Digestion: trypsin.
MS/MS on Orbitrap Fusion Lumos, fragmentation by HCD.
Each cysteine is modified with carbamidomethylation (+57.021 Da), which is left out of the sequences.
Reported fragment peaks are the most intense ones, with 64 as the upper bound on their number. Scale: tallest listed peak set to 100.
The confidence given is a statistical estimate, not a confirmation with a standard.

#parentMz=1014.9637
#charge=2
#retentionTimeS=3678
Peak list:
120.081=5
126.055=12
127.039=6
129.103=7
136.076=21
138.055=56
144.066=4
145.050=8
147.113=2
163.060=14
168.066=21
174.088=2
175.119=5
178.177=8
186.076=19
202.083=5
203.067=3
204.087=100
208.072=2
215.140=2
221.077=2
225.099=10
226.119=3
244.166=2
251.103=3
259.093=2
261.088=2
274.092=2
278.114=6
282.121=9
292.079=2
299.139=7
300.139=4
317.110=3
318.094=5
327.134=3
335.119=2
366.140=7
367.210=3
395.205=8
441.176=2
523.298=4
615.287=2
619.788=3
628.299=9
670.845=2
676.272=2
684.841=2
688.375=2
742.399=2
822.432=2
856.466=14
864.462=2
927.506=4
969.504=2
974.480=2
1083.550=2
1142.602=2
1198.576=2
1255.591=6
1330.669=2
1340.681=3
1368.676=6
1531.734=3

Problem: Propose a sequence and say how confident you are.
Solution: SHGLKPMAFNDGIYYNSD
Certainty: 99%
Lower-ranked matches: none

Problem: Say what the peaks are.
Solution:
| m/z | ion |
|---|---|
| 221.077 | y(2) |
| 335.119 | y(3) |
| 225.099 | b(2) |
| 282.121 | b(3) |
| 395.205 | b(4) |
| 523.298 | b(5) |
| 822.432 | b(8) |
| 969.504 | b(9) |
| 1083.550 | b(10) |
| 1198.576 | b(11) |
| 1255.591 | b(12) |
| 628.299 | b(12)++ |
| 1368.676 | b(13) |
| 684.841 | b(13)++ |
| 1531.734 | b(14) |
| 203.067 | y(2)-H2O |
| 317.110 | y(3)-H2O |
| 318.094 | y(3)-NH3 |
| 619.788 | b(12)-NH3++ |
| 367.210 | a(4) |
| 1340.681 | a(13) |
| 300.139 | int PMA |
| 441.176 | int YYN |
| 120.081 | imm F |
| 136.076 | imm Y |

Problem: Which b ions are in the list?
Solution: b2, b3, b4, b5, b8, b9, b10, b11, b12, b13 and b14.

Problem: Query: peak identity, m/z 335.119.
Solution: m/z 335.119 corresponds to y(3), i.e. the last 3 residues (NSD), charge 1+.